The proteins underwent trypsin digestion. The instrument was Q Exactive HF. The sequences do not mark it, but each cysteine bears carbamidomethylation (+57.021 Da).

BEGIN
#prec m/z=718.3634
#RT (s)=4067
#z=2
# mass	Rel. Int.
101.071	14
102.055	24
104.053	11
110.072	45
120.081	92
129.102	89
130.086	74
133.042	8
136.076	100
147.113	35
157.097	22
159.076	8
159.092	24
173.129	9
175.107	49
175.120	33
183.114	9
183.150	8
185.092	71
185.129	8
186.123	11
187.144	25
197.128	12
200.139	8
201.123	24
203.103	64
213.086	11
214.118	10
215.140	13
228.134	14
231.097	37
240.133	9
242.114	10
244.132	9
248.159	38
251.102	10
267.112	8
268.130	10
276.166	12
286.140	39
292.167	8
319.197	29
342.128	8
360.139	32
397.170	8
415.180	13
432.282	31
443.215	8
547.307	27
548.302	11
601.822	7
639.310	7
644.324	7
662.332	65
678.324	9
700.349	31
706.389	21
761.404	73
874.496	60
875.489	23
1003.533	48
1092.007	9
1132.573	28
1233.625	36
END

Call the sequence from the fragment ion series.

For the precursor at m/z 718.3634 in charge state 2+, the neutral mass is 1434.712 Da.

We read the y series from the C-terminus, starting from water plus a proton (19.018):
y1 147.113: +128.095 = K
y2 248.159: +101.046 = T
y3 319.197: +71.038 = A
y4 432.282: +113.085 = L/I
y5 547.307: +115.025 = D
y6 662.332: +115.025 = D
y7 761.404: +99.072 = V
y8 874.496: +113.092 = L/I
y9 1003.533: +129.037 = E
y10 1132.573: +129.040 = E
y11 1233.625: +101.052 = T
Going from the last y ion to the whole peptide (MH+): 202.09 = a gap that fits A + M, or T + T (order open)

What the steps support is <202.09>TEELVDDLATK; they leave the rest open. L = Leu or Ile.

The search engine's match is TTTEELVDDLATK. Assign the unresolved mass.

202.09 = TT (calculated 202.095)
Total: 1434.709 Da calculated, 1434.712 Da from the precursor.

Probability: 0.99
Matched peaks:
102.055  imm(E)
129.102  y1-H2O
130.086  y1-NH3
147.113  y1
175.107  a2
185.092  b2-H2O
185.129  LA internal
203.103  b2
213.086  TE-H2O internal
231.097  TE internal
248.159  y2
286.140  b3-H2O
319.197  y3
342.128  TEE-H2O internal
360.139  TEE internal
415.180  b4-H2O
432.282  y4
443.215  LVDD internal
547.307  y5
644.324  y6-H2O
662.332  y6
761.404  y7
874.496  y8
1003.533  y9
1132.573  y10
1233.625  y11